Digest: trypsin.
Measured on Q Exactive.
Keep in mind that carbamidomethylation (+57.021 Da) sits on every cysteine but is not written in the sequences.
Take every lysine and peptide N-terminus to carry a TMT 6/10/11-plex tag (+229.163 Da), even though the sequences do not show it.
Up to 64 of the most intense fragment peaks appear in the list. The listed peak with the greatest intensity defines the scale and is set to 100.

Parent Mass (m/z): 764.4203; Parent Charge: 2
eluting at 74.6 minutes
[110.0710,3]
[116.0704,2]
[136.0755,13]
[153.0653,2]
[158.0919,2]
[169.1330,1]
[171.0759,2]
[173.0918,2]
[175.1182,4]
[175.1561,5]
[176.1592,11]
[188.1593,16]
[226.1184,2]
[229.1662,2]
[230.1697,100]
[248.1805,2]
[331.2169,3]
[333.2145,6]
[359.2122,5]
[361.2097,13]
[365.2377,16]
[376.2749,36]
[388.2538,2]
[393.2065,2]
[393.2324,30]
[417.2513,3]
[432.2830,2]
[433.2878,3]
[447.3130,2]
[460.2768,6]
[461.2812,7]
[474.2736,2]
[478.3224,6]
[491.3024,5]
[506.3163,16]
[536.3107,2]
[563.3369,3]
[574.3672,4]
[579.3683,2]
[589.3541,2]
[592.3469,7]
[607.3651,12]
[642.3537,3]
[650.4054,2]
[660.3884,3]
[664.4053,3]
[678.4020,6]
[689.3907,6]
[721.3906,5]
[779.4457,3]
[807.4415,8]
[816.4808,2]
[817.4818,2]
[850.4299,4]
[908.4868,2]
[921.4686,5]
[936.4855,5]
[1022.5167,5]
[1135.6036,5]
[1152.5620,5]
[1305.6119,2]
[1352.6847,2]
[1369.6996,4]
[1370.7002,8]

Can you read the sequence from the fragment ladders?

Neutral precursor mass: 1526.826 Da, from m/z 764.4203 at charge 2+.

With water plus a proton (19.018) as the starting point, the y ladder from the C-terminus reads:
y1 376.2749: +357.2571 = K(+229.16)
y2 491.3024: +115.0275 = D
y3 592.3469: +101.0445 = T
y4 721.3906: +129.0437 = E
y5 850.4299: +129.0393 = E
y6 921.4686: +71.0387 = A
y7 1022.5167: +101.0481 = T
y8 1135.6036: +113.0869 = L/I
Going from the last y ion to the whole peptide (MH+): 392.23 = Y with the terminal +229.16

b series (read from the N-terminus; start 1.007, a proton):
b1 393.2324: +392.2251 = Y with the terminal +229.16
b2 506.3163: +113.0839 = L/I
b3 607.3651: +101.0488 = T
b4 678.4020: +71.0369 = A
b5 807.4415: +129.0395 = E
b6 936.4855: +129.0440 = E
b8 1152.5620: +216.0765 = a gap, perhaps D + T, or E + S
The gap from the last b ion to the whole peptide (MH+, less water) is 357.26, which corresponds to K(+229.16)

The matching peptide is YLTAEETDK; 1526.823 Da is its calculated mass. These steps cannot tell L from I.

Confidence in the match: very high, 99%
Annotation: 376.2749 -> y(1), 491.3024 -> y(2), 592.3469 -> y(3), 721.3906 -> y(4), 850.4299 -> y(5), 921.4686 -> y(6), 1022.5167 -> y(7), 1135.6036 -> y(8), 393.2324 -> b(1), 506.3163 -> b(2), 607.3651 -> b(3), 678.4020 -> b(4), 807.4415 -> b(5), 936.4855 -> b(6), 1152.5620 -> b(8), 474.2736 -> y(2)-NH3, 589.3541 -> b(3)-H2O, 660.3884 -> b(4)-H2O, 365.2377 -> a(1), 478.3224 -> a(2), 579.3683 -> a(3), 650.4054 -> a(4), 779.4457 -> a(5), 908.4868 -> a(6), 173.0918 -> int. TA, 136.0755 -> imm(Y), 230.1697 -> whole tag